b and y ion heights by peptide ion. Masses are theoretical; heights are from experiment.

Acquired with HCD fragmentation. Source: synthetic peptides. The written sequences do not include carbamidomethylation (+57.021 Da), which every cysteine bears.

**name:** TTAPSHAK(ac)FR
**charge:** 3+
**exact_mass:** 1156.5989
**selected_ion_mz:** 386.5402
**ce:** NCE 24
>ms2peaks
(175.119,20) [y1]  (203.103,150) [b2]  (322.187,20) [y2]  (350.698,300) [y5(2+)]  (394.214,190) [y6(2+)]  (442.741,999) [y7(2+)]  (478.259,949) [y8(2+)]  (492.293,90) [y3]
(528.783,150) [y9(2+)]  (563.330,220) [y4]  (700.389,120) [y5]  (787.421,170) [y6]  (884.474,90) [y7]

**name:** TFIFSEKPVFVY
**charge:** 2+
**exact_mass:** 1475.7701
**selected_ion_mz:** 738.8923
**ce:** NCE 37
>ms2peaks
(182.081,230) [y1]  (249.123,999) [b2]  (281.150,120) [y2]  (362.207,190) [b3]  (428.218,20) [y3]  (509.276,30) [b4]  (596.308,20) [b5]  (624.339,110) [y5]
(688.368,170) [y11(2+)]  (725.350,20) [b6]  (752.434,50) [y6]  (853.445,20) [b7]  (950.498,20) [b8]  (968.509,30) [y8]  (1049.567,40) [b9]  (1115.577,30) [y9]
(1196.635,30) [b10]  (1228.661,10) [y10]

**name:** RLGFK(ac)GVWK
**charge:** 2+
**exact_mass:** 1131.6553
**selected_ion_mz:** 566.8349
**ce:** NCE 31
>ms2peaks
(147.113,320) [y1]  (322.698,10) [b5(2+)]  (333.192,500) [y2]  (351.208,80) [b6(2+)]  (400.742,30) [b7(2+)]  (432.261,20) [y3]  (474.282,30) [b4]  (489.282,70) [y4]
(493.782,140) [b8(2+)]  (644.388,120) [b5]  (659.388,20) [y5]  (701.409,310) [b6]  (800.478,999) [b7]  (863.477,30) [y7]  (976.561,30) [y8]  (986.557,480) [b8]

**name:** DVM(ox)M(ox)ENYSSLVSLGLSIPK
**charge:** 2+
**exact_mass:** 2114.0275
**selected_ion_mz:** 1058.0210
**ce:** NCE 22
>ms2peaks
(244.166,999) [y2]  (357.250,220) [y3]  (362.138,150) [b3]  (444.282,310) [y4]  (509.173,120) [b4]  (557.366,80) [y5]  (614.387,629) [y6]  (638.216,220) [b5]
(727.471,170) [y7]  (752.259,140) [b6]  (814.503,939) [y8]  (877.456,50) [y16(2+)]  (913.572,370) [y9]  (915.322,440) [b7]  (950.973,669) [y17(2+)]  (1000.508,30) [y18(2+)]
(1002.354,160) [b8]  (1026.656,100) [y10]  (1089.386,60) [b9]  (1113.688,260) [y11]  (1200.720,589) [y12]  (1202.470,160) [b10]  (1301.539,460) [b11]  (1363.783,240) [y13]
(1388.571,80) [b12]  (1477.826,270) [y14]  (1501.655,150) [b13]  (1558.676,60) [b14]  (1606.869,110) [y15]  (1671.760,150) [b15]  (1753.904,110) [y16]  (1758.792,70) [b16]
(1871.877,80) [b17]

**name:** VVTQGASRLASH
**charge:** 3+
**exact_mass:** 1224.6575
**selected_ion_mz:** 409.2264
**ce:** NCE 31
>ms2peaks
(156.077,799) [y1]  (199.144,370) [b2]  (214.119,10) [y4(2+)]  (243.109,230) [y2]  (300.192,30) [b3]  (314.146,70) [y3]  (335.685,30) [y6(2+)]  (371.204,40) [y7(2+)]
(399.714,360) [y8(2+)]  (427.230,30) [y4]  (463.744,260) [y9(2+)]  (514.268,979) [y10(2+)]  (563.802,190) [y11(2+)]  (583.331,20) [y5]  (643.341,40) [b7]  (670.363,120) [y6]
(741.400,100) [y7]  (798.422,999) [y8]  (926.480,80) [y9]

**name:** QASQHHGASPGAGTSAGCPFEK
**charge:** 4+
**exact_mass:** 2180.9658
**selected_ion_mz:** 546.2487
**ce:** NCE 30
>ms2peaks
(147.113,80) [y1]  (200.103,60) [b2]  (260.642,80) [y4(2+)]  (276.155,70) [y2]  (340.657,40) [y5(2+)]  (369.168,20) [y6(2+)]  (396.183,60) [b13(3+)]  (404.687,50) [y7(2+)]
(409.189,60) [b8(2+)]  (423.224,40) [y3]  (448.203,40) [y8(2+)]  (452.705,40) [b9(2+)]  (520.277,639) [y4]  (529.742,340) [b11(2+)]  (552.253,10) [b5]  (565.260,270) [b12(2+)]
(593.771,300) [b13(2+)]  (636.280,40) [b20(3+)]  (644.295,90) [b14(2+)]  (680.307,170) [y5]  (687.811,20) [b15(2+)]  (737.329,999) [y6]  (751.840,20) [b17(2+)]  (808.366,450) [y7]
(895.398,350) [y8]  (904.402,40) [b9]  (996.445,20) [y9]

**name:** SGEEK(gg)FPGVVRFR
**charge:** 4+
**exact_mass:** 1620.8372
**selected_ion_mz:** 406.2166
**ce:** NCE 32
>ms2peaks
(145.061,70) [b2]  (175.119,50) [y1]  (274.103,50) [b3]  (277.505,60) [y7(3+)]  (322.187,20) [y2]  (338.716,10) [y5(2+)]  (367.227,160) [y6(2+)]  (403.146,30) [b4]
(407.240,90) [y9(3+)]  (415.753,999) [y7(2+)]  (489.288,170) [y8(2+)]  (577.357,30) [y4]  (610.357,20) [y9(2+)]  (645.284,30) [b5]  (674.878,10) [y10(2+)]  (733.447,20) [y6]